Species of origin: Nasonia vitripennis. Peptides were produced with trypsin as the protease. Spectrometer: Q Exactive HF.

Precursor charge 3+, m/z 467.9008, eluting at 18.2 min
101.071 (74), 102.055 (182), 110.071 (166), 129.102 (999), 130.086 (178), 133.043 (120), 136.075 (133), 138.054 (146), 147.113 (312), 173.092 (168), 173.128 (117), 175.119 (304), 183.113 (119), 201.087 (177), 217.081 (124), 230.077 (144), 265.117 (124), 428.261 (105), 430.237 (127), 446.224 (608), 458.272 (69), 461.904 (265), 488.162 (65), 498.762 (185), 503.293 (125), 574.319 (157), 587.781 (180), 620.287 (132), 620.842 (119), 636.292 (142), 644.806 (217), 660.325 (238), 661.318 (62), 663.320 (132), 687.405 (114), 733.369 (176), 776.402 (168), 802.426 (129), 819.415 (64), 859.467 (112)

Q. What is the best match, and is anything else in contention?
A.
- INDEQDLKPSDK [0.99]

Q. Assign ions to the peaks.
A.
- immonium Q, 101.071
- immonium E, 102.055
- y1-H2O, 129.102
- y1-NH3, 130.086
- y1, 147.113
- y4, 446.224
- precursor-H2O^3, 461.904
- int. DEQD, 488.162
- y5, 574.319
- y10^2, 587.781
- y11-NH3^2, 636.292
- y11^2, 644.806
- y6, 687.405
- y7, 802.426